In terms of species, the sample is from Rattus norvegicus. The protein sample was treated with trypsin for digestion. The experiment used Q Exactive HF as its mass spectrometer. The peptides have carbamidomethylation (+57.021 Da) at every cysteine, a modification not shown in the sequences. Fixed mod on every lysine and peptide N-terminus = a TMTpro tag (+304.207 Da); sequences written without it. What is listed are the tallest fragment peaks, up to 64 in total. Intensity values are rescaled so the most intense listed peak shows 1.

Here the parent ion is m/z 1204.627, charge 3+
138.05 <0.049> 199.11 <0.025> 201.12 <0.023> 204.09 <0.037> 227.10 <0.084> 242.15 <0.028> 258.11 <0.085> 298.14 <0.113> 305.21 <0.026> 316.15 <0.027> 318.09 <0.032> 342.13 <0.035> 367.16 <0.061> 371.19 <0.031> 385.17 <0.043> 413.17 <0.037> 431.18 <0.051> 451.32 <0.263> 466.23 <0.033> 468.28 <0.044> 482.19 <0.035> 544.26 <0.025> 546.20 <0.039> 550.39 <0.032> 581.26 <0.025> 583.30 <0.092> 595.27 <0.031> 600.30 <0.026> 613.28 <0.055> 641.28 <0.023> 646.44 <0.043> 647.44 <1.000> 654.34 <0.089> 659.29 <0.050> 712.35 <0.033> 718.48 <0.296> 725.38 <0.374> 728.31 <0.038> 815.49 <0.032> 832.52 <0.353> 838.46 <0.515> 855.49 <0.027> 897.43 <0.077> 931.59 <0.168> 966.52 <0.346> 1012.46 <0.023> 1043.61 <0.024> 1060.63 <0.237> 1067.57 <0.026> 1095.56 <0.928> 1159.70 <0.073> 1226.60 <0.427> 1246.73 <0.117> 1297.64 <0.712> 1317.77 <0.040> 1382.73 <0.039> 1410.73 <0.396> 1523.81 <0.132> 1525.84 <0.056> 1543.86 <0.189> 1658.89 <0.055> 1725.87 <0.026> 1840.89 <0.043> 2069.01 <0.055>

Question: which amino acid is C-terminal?
Lysine, symbol K.

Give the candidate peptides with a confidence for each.
YDAALQEMAILSDDIDPEASVEVNAPVK, probability 0.99

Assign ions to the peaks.
y3 at 647.44 | b7 at 1095.56 | b9 at 1297.64 | b5 at 838.46 | b8 at 1226.60 | b10 at 1410.73 | b4 at 725.38 | y5 at 832.52 | b6 at 966.52 | y4 at 718.48 | y1 at 451.32 | y7 at 1060.63 | y12 at 1543.86 | y6 at 931.59 | b11 at 1523.81 | y9 at 1246.73 | internal-PEA at 298.14 | b2 at 583.30 | b3 at 654.34 | internal-QE at 258.11 | internal-PE at 227.10 | y8 at 1159.70 | b16 at 2069.01 | y13 at 1658.89 | internal-PEASVE at 613.28 | internal-LSDD at 431.18 | b1 at 468.28 | b14 at 1840.89 | internal-PEAS at 385.17 | y10 at 1317.77 | a10 at 1382.73 | internal-DPEA at 413.17 | internal-DPE at 342.13 | y5-NH3 at 815.49 | internal-SDD at 318.09 | y2 at 550.39 | internal-LQE at 371.19 | internal-LQ at 242.15 | internal-LSD at 316.15 | b13 at 1725.87 | tag ion at 305.21 | a7 at 1067.57 | internal-PE-CO at 199.11 | y7-NH3 at 1043.61 | internal-LS at 201.12